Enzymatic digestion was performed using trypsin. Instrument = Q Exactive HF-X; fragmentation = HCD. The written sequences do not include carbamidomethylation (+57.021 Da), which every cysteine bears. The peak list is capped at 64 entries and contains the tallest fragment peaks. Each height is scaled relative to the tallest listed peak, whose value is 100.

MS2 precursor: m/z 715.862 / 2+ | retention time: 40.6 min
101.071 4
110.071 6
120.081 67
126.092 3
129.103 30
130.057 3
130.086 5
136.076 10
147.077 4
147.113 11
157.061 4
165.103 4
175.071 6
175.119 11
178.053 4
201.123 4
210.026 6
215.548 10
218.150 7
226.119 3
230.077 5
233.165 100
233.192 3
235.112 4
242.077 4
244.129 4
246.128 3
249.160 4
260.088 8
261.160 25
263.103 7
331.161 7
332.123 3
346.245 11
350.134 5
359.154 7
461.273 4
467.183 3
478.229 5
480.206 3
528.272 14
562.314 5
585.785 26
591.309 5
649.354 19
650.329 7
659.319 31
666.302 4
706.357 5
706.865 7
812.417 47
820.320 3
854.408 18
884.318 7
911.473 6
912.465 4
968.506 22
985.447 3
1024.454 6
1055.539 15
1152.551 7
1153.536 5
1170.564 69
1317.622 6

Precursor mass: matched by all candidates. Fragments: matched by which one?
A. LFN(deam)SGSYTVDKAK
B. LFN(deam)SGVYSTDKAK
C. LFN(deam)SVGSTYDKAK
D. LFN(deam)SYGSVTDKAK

Final answer: B, LFN(deam)SGVYSTDKAK. b and y ions matched: 13 for A, 15 for B, 13 for C and 13 for D.

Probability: 99%
Ion assignments: 120.081 = imm. F | 129.103 = y(1)-H2O | 130.086 = y(1)-NH3 | 136.076 = imm. Y | 147.113 = y(1) | 201.123 = y(2)-NH3 | 218.150 = y(2) | 233.165 = a(2) | 242.077 = int N(deam)SG-H2O | 244.129 = int DK | 260.088 = int N(deam)SG | 261.160 = b(2) | 263.103 = int FN(deam) | 332.123 = int FN(deam)S-H2O | 346.245 = y(3) | 350.134 = int FN(deam)S | 359.154 = int N(deam)SGV | 461.273 = y(4) | 528.272 = y(10)²⁺ | 562.314 = y(5) | 585.785 = y(11)²⁺ | 649.354 = y(6) | 659.319 = y(12)²⁺ | 812.417 = y(7) | 968.506 = y(9) | 1055.539 = y(10) | 1152.551 = y(11)-H2O | 1153.536 = y(11)-NH3 | 1170.564 = y(11) | 1317.622 = y(12)